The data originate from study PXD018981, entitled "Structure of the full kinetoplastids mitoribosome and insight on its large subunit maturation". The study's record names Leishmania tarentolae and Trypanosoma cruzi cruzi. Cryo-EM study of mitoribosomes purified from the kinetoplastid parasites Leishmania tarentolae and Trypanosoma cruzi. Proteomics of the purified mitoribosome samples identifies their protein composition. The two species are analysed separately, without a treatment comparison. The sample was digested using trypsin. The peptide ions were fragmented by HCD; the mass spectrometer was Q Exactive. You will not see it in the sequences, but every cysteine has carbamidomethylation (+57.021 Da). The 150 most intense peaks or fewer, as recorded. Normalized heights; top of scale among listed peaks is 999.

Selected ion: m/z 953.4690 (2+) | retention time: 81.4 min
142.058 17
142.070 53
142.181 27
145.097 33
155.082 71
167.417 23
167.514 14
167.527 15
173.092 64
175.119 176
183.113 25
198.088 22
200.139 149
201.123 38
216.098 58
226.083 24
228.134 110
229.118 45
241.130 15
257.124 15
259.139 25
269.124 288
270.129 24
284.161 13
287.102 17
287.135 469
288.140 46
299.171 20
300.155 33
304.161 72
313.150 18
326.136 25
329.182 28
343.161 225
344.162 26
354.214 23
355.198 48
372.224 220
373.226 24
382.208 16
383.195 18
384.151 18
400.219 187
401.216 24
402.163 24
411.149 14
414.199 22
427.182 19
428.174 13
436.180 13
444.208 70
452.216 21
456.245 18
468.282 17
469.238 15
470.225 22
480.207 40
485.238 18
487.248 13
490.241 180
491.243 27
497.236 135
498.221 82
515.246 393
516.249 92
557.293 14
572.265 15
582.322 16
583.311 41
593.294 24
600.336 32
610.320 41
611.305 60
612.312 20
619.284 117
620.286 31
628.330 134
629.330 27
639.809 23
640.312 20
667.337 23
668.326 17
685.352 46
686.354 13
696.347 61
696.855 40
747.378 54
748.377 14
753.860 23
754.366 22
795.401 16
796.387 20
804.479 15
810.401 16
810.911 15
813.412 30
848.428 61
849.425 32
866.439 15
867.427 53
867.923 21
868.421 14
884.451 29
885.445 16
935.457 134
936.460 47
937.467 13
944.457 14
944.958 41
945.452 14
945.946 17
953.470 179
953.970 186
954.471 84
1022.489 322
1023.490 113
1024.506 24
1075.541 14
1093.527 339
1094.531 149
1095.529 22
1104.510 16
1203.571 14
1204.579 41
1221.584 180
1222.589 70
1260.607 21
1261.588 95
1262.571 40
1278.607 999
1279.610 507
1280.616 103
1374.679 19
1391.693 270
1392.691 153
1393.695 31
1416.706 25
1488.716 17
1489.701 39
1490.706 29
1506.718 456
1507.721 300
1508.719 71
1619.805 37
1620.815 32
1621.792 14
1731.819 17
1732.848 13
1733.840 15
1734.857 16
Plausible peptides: {"ATNIDIGQASSTKEWER": 0.99}
Theoretical neutral mass: 1904.9228 Da
Precursor error: +0.3 ppm
Residues whose order the peaks leave open: A1-T2
Peak assignments: 175.12 y1, 304.16 y2, 490.24 y3, 619.28 y4, 747.38 y5, 848.43 y6, 935.46 y7, 1022.49 y8, 1093.53 y9, 1221.58 y10, 1278.61 y11, 639.81 y11^2, 1391.69 y12, 696.35 y12^2, 1506.72 y13, 753.86 y13^2, 1619.81 y14, 810.40 y14^2, 1733.84 y15, 867.43 y15^2, 173.09 b2, 287.14 b3, 400.22 b4, 515.25 b5, 628.33 b6, 685.35 b7, 813.41 b8, 884.45 b9, 1416.71 b14, 1731.82 b16, 1203.57 y10-18, 1260.61 y11-18, 1261.59 y11-17, 1488.72 y13-18, 1489.70 y13-17, 155.08 b2-18, 269.12 b3-18, 382.21 b4-18, 383.20 b4-17, 497.24 b5-18, 498.22 b5-17, 610.32 b6-18, 667.34 b7-18, 668.33 b7-17, 795.40 b8-18, 796.39 b8-17, 866.44 b9-18, 145.10 a2, 259.14 a3, 372.22 a4, 487.25 a5, 600.34 a6, 944.46 prec-18^2, 944.96 prec-17^2, 953.47 prec^2, 198.09 int. TN-18, 200.14 int. NI-28, 201.12 int. ID-28, 216.10 int. TN, 228.13 int. NI, 229.12 int. ID, 257.12 int. GQA, 299.17 int. IGQ, 329.18 int. TNI, 343.16 int. NID, 414.20 int. DIGQ, 444.21 int. TNID, 456.25 int. NIDI, 270.13 b3-18 iso1, 288.14 b3 iso1, 344.16 int. NID iso1, 373.23 a4 iso1, 491.24 y3 iso1, 516.25 b5 iso1, 620.29 y4 iso1, 629.33 b6 iso1, 640.31 y11^2 iso1, 686.35 b7 iso1, 696.86 y12^2 iso1, 748.38 y5 iso1, 754.37 y13^2 iso1, 849.43 y6 iso1, 867.92 y15^2 iso1, 868.42 y15^2 iso2, 936.46 y7 iso1, 937.47 y7 iso2, 945.45 prec-17^2 iso1, 945.95 prec-17^2 iso2, 953.97 prec^2 iso1, 954.47 prec^2 iso2, 1023.49 y8 iso1, 1094.53 y9 iso1, 1095.53 y9 iso2, 1222.59 y10 iso1, 1279.61 y11 iso1, 1280.62 y11 iso2, 1392.69 y12 iso1, 1393.70 y12 iso2, 1490.71 y13-17 iso1, 1507.72 y13 iso1, 1508.72 y13 iso2, 1620.82 y14 iso1, 1734.86 y15 iso1